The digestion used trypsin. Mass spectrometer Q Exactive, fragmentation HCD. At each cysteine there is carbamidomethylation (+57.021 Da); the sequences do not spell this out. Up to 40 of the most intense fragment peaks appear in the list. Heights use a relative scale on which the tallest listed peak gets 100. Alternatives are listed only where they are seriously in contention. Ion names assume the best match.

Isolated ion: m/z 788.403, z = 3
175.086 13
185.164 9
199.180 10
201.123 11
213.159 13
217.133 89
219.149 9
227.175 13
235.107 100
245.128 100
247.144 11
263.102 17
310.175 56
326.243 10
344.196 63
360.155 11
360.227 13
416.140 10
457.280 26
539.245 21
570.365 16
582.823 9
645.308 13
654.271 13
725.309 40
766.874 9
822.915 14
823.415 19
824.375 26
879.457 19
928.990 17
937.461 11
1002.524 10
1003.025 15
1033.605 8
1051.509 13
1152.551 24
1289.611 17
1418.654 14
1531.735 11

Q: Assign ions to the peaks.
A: 310.18 y2 +YK; 539.25 y4 +ND; 654.27 y5 +D; 725.31 y6 +A; 824.38 y7 +V; 937.46 y8 +L; 1051.51 y9 +N; 1152.55 y10 +T; 1289.61 y11 +H; 645.31 y11(2+); 1418.65 y12 +E; 1531.74 y13 +I; 822.92 y14(2+) +L; 879.46 y15(2+) +L; 928.99 y16(2+) +V; 1002.52 y17(2+) +F; 263.10 b2 +DF; 360.16 b3 +P; 235.11 a2; 185.16 int VL-CO; 199.18 int LL-CO; 213.16 int VL; 217.13 int FP-CO; 219.15 int FV-CO; 227.18 int LL; 245.13 int FP; 247.14 int FV; 326.24 int VLL; 344.20 int PFV; 360.23 int FVL; 416.14 int ADND; 457.28 int PFVL; 570.37 int PFVLL; 823.42 y14(2+) M+1; 1003.03 y17(2+) M+1

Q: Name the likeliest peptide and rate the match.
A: {"DFPFVLLIEHTNLVADNDYK": 0.99}

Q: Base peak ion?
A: What appears at m/z 235.107 is a2, namely the first 2 residues (DF), charge 1+, minus CO.